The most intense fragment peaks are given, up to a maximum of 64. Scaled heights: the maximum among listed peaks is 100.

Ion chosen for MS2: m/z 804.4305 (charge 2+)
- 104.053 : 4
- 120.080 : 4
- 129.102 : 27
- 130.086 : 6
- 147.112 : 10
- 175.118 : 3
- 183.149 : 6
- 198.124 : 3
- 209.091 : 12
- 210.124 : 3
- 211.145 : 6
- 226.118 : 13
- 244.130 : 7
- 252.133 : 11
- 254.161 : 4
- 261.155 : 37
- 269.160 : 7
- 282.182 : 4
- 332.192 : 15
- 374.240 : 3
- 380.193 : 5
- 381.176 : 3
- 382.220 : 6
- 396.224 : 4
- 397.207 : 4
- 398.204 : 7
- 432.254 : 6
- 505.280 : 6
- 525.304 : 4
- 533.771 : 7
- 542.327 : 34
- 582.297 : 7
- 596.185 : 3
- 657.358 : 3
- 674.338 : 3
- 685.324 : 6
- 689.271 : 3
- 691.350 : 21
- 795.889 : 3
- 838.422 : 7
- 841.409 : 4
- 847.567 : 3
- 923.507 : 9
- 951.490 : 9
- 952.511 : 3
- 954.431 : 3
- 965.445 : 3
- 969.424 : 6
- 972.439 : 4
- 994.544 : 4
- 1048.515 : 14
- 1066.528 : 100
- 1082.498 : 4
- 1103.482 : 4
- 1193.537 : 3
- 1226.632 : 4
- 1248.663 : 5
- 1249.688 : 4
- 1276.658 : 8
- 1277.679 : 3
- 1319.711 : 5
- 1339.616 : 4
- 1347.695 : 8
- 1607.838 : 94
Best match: RPQPPDFIDPLANK
P(correct): 99%
Calculated monoisotopic mass: 1606.8467 Da
Mass error: -0.2 ppm
Explained intensity: 64%
Bond coverage: 10 of 13
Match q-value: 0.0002
Order taken from the database: R1-P2, P4-D6
Ions assigned:
120.08 → imm(F)
129.10 → y1-H2O
130.09 → y1-NH3
147.11 → y1
183.15 → internal PL-CO
198.12 → internal PQ-CO
211.15 → internal PL
226.12 → internal PQ
244.13 → y2-NH3
254.16 → b2
261.16 → y2
282.18 → internal PLA
332.19 → y3
382.22 → b3
396.22 → internal PLAN
397.21 → internal DPLA
525.30 → y5-NH3
533.77 → b9++
542.33 → y5
582.30 → b10++
657.36 → y6
674.34 → b6-NH3
691.35 → b6
838.42 → b7
923.51 → a8
951.49 → b8
1048.52 → b9-H2O
1066.53 → b9
1226.63 → y11
1248.66 → a11
1276.66 → b11
1319.71 → a12
1347.70 → b12

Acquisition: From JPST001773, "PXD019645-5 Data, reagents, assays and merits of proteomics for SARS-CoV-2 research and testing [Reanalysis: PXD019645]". Proteins were digested with trypsin. Measured on Orbitrap Fusion Lumos.